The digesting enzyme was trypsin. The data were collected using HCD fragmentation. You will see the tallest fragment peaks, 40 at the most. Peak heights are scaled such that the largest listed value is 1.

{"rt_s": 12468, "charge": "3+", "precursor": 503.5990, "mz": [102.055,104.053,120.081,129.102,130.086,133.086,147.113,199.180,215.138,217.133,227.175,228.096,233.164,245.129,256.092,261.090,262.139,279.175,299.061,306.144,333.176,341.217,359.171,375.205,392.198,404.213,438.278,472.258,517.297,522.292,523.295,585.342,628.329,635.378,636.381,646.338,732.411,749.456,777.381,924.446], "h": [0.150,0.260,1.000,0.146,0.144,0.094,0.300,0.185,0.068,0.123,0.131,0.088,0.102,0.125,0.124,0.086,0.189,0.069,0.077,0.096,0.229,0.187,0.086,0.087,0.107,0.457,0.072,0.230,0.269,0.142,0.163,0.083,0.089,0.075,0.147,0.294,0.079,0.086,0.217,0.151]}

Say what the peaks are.
147.11 -> y1 +K; 262.14 -> y2 +D; 333.18 -> y3 +A; 404.21 -> y4 +A; 517.30 -> y5 +I; 646.34 -> y6 +E; 777.38 -> y7 +M; 924.45 -> y8 +F; 227.18 -> b2 +IL; 341.22 -> b3 +N; 585.34 -> b5 +PF; 732.41 -> b6 +F; 129.10 -> y1-H2O; 130.09 -> y1-NH3; 628.33 -> y6-H2O; 199.18 -> a2; 217.13 -> int(PF-CO); 245.13 -> int(PF); 261.09 -> int(ME); 359.17 -> int(NPF); 392.20 -> int(PFF); 102.06 -> immonium E; 104.05 -> immonium M; 120.08 -> immonium F

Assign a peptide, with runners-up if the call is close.
- ILNPFFMEIAADK - very high, 99%

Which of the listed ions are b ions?
b2, b3, b5 and b6.

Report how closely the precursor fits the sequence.
From the calculated m/z, 503.5988, an error of +0.5 ppm follows.